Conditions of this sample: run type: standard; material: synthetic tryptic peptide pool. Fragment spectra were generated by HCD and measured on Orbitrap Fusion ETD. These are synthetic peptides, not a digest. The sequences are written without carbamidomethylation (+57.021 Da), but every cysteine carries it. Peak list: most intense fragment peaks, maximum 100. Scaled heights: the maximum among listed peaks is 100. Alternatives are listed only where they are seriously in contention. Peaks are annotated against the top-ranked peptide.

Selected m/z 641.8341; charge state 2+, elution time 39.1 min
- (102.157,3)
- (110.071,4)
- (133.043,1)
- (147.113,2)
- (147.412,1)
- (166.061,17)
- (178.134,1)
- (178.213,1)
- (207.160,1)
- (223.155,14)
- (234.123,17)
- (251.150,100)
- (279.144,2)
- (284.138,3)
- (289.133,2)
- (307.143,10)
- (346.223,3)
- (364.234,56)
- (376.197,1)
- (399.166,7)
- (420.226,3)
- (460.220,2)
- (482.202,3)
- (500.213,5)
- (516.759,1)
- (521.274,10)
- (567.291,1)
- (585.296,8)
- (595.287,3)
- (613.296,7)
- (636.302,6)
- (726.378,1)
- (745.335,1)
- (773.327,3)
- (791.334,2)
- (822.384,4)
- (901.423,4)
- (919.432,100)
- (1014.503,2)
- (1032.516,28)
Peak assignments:
147.113: y1 +K
307.143: y2 +C
420.226: y3 +L
521.274: y4 +T
636.302: y5 +D
822.384: y6 +W
919.432: y7 +P
460.220: y7^2+
1032.516: y8 +I
516.759: y8^2+
585.296: y9^2+ +H
251.150: b2 +IH
364.234: b3 +I
289.133: y2-H2O
901.423: y7-H2O
1014.503: y8-H2O
346.223: b3-H2O
223.155: a2
284.138: int PW
399.166: int PWD
500.213: int PWDT
613.296: int PWDTL
773.327: int PWDTLC
110.071: imm(H)
133.043: imm(C(cam))
Best hit: IHIPWDTLCK
ID confidence: firm
Other candidates: none found
Molecular formula: C59H91N15O15S
Theoretical neutral mass: 1281.6540 Da
Matched intensity: 87%
Bonds covered: 9 of 9
Observed mass: 1281.654 Da